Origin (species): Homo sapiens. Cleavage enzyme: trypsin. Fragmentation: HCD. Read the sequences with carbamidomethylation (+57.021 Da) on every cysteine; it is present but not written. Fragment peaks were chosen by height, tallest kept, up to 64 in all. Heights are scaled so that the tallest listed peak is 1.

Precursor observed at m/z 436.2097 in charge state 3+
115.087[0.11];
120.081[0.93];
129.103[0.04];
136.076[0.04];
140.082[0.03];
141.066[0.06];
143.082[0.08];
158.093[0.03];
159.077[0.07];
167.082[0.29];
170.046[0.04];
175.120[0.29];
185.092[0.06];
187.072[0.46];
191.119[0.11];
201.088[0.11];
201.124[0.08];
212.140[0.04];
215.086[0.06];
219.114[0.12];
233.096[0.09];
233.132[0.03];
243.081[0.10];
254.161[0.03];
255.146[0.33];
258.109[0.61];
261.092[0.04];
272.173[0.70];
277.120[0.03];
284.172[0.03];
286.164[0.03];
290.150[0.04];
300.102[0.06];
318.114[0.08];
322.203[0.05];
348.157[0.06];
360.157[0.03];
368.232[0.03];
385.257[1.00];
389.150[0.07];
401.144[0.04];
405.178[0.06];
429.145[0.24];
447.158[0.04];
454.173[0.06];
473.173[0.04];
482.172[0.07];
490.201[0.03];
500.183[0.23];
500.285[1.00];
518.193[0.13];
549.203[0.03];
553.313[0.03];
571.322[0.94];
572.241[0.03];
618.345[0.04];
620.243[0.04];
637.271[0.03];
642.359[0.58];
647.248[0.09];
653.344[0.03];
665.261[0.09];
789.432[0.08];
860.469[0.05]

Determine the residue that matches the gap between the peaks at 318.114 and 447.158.
The gap comes to 129.044. The residue that fits is glutamate (E), residue mass 129.043.

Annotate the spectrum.
175.12,y1 +R
272.17,y2 +P
385.26,y3 +I
500.29,y4 +D
571.32,y5 +A
286.16,y5^2
642.36,y6 +A
789.43,y7 +F
860.47,y8 +A
261.09,b2 +EM
318.11,b3 +G
447.16,b4 +E
518.19,b5 +A
665.26,b6 +F
158.09,y1-NH3
254.16,y2-H2O
255.15,y2-NH3
368.23,y3-NH3
553.31,y5-H2O
243.08,b2-H2O
300.10,b3-H2O
429.15,b4-H2O
500.18,b5-H2O
647.25,b6-H2O
233.10,a2
490.20,a5
637.27,a6
115.09,int(AA-CO)
143.08,int(AA)
159.08,int(GE-CO)
187.07,int(GE)
191.12,int(AF-CO)
201.09,int(EA)
219.11,int(AF)
258.11,int(GEA)
290.15,int(AFA)
348.16,int(EAF)
389.15,int(MGEA)
405.18,int(GEAF)
120.08,F immonium

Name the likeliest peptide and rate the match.
  EMGEAFAADIPR (almost certain, 99%)

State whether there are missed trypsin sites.
The peptide contains none.

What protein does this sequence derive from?
AP-2 complex subunit alpha-1 (AP2A1, O95782), residues 142 to 153.

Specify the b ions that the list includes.
b2, b3, b4, b5 and b6.

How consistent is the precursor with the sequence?
Taking 436.2081 as the calculated m/z, the error equals +3.8 ppm.